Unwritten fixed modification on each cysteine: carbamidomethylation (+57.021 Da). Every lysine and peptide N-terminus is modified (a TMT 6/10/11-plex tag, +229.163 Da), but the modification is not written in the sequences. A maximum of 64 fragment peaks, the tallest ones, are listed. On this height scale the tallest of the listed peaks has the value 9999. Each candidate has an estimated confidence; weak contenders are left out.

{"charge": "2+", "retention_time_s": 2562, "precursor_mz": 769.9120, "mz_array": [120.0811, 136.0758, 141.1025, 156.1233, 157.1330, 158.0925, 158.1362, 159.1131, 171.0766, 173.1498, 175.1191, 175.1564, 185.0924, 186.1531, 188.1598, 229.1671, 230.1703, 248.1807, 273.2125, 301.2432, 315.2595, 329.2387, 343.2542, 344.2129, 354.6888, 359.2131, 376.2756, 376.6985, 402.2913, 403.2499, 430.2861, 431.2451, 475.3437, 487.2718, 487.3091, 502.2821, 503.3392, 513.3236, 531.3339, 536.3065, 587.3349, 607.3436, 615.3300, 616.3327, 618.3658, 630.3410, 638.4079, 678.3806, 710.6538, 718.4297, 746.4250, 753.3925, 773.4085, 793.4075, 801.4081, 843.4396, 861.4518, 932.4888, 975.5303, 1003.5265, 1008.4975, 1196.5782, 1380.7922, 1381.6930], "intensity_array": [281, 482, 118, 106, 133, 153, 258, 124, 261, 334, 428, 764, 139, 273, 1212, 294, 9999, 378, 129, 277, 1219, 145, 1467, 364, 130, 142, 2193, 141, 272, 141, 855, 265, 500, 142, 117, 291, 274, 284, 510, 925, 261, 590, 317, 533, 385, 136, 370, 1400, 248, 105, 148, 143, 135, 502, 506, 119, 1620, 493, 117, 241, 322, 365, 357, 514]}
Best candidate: LSTSQDAACK, probability 90%
Calculated mass: 1537.8176 Da
Precursor mass error: -5.3 ppm
From protein: Serine/threonine-protein phosphatase 6 regulatory subunit 3 (Ppp6r3, Q922D4)
Protein positions: 793-802
Protein's organism: Mus musculus
Neutral mass: 1537.809 Da
Order not shown by the fragments: none
Annotated peaks:
- tag ion, 230.17
- a1, 315.26
- b1, 343.25
- y1, 376.28
- a2, 402.29
- b2, 430.29
- a3, 503.34
- b3-H2O, 513.32
- b3, 531.33
- y2, 536.31
- y3, 607.34
- b4, 618.37
- y4, 678.38
- a5, 718.43
- b5, 746.43
- y5, 793.41
- b6-H2O, 843.44
- b6, 861.45
- b7, 932.49
- a8, 975.53
- b8, 1003.53
- y7, 1008.50
- y9, 1196.58

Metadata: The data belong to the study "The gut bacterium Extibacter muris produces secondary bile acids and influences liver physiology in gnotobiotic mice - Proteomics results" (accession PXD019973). Sample from Mus musculus. Sample conditions: material: liver. Cleavage enzyme: trypsin. For these measurements the instrument was Q Exactive HF.